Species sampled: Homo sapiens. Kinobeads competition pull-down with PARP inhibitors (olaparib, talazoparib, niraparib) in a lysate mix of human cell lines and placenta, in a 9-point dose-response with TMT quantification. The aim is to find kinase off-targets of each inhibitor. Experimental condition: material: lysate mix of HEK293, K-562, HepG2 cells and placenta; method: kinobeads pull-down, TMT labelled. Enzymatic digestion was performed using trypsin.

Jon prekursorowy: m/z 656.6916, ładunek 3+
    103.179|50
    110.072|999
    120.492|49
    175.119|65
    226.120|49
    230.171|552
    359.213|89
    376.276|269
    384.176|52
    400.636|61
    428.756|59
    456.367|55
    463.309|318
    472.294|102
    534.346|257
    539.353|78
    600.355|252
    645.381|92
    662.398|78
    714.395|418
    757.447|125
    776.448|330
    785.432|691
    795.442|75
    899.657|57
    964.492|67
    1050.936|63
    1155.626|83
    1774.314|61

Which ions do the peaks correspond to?
376.276 -> y1, 463.309 -> y2, 534.346 -> y3, 662.398 -> y4, 776.448 -> y5, 359.213 -> b1, 472.294 -> b2, 600.355 -> b3, 714.395 -> b4, 785.432 -> b5, 645.381 -> y4-NH3, 110.072 -> Imm-H, 230.171 -> intact tag

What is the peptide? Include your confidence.
(tmt)-ELQNAHNGVNQASK(tmt)
Probability: 99%
Next best: none close

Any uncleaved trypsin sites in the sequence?
None present.

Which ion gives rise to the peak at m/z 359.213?
The ion b1 accounts for m/z 359.213: the first residue (E), charge 1+.

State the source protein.
Suprabasin (SBSN, Q6UWP8), residues 526 to 539.

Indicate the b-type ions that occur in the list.
b1, b2, b3, b4 and b5.